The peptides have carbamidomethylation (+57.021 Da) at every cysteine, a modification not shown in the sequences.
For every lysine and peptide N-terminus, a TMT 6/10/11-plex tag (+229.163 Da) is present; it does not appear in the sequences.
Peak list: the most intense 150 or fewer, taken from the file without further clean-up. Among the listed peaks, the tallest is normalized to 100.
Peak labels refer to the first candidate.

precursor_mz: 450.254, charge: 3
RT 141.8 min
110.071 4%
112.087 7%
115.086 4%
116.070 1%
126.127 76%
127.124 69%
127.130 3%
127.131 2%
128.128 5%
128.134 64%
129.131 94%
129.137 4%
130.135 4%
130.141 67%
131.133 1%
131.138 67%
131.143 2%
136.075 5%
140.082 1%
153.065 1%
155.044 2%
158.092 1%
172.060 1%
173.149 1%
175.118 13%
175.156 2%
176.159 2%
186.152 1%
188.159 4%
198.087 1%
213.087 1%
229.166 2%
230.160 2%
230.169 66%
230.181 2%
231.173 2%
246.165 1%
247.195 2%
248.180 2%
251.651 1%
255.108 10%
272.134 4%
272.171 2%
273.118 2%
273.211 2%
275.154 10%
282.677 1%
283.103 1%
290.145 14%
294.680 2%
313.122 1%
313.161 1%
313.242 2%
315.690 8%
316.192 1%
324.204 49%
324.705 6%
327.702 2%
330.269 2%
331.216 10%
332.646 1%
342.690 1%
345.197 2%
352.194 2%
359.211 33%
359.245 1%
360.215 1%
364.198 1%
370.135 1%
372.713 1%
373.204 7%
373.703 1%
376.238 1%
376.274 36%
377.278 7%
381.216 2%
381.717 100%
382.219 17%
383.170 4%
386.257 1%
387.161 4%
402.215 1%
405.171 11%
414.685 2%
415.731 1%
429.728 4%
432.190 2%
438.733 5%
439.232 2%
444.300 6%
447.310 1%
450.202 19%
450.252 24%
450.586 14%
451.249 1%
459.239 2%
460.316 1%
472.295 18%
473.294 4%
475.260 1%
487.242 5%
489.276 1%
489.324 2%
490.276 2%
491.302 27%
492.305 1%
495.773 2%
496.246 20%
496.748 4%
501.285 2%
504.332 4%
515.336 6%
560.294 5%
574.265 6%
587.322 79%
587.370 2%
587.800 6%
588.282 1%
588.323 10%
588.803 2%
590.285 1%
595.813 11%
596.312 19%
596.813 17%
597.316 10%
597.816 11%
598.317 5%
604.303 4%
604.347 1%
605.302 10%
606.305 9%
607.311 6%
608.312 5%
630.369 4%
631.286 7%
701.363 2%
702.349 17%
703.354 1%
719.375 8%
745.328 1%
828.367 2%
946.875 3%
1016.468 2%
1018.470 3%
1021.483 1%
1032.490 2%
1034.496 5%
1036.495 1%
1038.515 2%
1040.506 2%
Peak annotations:
ion	m/z
y4++	381.717
tag reporter	129.131
b3	587.322
tag reporter	126.127
tag reporter	127.124
tag reporter	131.138
tag reporter	130.141
whole tag	230.169
tag reporter	128.134
y3++	324.204
y1	376.274
b1	359.211
y2	491.302
precursor+++	450.252
b2	472.295
b4	702.349
y4++ isotope	382.219
precursor+++ isotope	450.586
a1	331.216
y3-NH3++	315.690
y4-NH3++	373.204
imm R-NH3	112.087
y1 isotope	377.278
a2	444.300
y3++ isotope	324.705
b6++	487.242
tag reporter	128.128
internal-DDR	387.161
tag reporter	130.135
internal-DR	272.134
b2 isotope	473.294
b5++	429.728
tag reporter	129.137
y3-NH3	630.369
tag reporter	127.130
tag reporter	131.143
y6++	495.773
tag reporter	127.131
whole tag isotope	231.173
tag reporter	131.133
y4-NH3++ isotope	373.703
b4 isotope	703.354
y4-H2O++	372.713
b1 isotope	360.215
y1-NH3	359.245
y3-NH3++ isotope	316.192
y2 isotope	492.305
Matches:
- ELDDRDK: very high, 98%
Mods: only the fixed ones
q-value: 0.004

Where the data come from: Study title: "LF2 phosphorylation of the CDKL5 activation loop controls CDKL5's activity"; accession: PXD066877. Sampled organism(s): Chlamydomonas reinhardtii. Sample conditions: method: TMT 6-plex, Q Exactive Plus. The protease used was trypsin. Frag. method: HCD.